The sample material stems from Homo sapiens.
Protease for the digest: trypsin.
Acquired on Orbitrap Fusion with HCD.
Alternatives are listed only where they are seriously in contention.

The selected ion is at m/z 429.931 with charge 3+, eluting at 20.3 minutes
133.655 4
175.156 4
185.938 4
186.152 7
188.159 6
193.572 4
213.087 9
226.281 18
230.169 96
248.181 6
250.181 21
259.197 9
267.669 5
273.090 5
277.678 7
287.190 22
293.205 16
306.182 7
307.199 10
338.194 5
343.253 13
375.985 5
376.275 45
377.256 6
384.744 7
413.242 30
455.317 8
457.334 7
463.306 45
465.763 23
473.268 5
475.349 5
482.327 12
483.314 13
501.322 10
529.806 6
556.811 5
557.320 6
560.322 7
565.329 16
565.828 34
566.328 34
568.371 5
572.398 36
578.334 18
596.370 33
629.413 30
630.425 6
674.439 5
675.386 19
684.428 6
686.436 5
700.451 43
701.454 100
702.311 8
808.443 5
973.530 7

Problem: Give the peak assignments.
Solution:
230.169,intact tag
250.181,b2(2+)
307.199,b3(2+)
338.194,y4(2+)
343.253,b1
376.275,y1
413.242,b5(2+)
463.306,y2
473.268,y6(2+)
482.327,b2-NH3
560.322,y3-H2O
578.334,y3
596.370,b3-NH3
675.386,y4
808.443,b5-NH3

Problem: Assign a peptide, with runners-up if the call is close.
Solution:
- [TMT6plex]-LRNPDSK[TMT6plex] [0.99]